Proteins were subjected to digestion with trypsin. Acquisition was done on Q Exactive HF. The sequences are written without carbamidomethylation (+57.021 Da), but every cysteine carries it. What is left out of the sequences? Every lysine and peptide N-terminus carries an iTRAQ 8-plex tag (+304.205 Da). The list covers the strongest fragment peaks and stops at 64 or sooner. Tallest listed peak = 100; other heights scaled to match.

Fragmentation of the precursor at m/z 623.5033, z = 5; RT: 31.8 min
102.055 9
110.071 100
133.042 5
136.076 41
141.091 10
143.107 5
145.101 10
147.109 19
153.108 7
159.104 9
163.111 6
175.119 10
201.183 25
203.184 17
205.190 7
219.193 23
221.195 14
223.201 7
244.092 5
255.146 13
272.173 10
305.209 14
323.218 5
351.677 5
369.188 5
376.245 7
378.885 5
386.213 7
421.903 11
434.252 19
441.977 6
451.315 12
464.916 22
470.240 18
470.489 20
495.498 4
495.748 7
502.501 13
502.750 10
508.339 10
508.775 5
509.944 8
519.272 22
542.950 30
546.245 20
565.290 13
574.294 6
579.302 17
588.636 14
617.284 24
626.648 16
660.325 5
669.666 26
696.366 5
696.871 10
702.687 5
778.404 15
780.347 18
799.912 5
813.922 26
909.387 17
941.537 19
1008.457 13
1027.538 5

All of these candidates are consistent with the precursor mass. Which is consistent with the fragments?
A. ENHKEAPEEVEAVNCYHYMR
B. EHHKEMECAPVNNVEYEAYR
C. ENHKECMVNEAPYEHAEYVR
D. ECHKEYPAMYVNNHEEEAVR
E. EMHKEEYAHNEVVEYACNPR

Option: E; peptide: EMHKEEYAHNEVVEYACNPR.

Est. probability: 0.99
Fragment annotation:
175.12  y1
272.17  y2
386.21  y3
546.25  y4
617.28  y5
780.35  y6
909.39  y7
1008.46  y8
434.25  b1
565.29  b2
351.68  b3 2+
378.89  b4 3+
421.90  b5 3+
696.87  b6 2+
464.92  b6 3+
778.40  b7 2+
519.27  b7 3+
813.92  b8 2+
542.95  b8 3+
588.64  b9 3+
626.65  b10 3+
669.67  b11 3+
702.69  b12 3+
255.15  y2-NH3
369.19  y3-NH3
244.09  int(NE)
102.06  immonium E
110.07  immonium H
133.04  immonium C(cam)
136.08  immonium Y
305.21  tag ion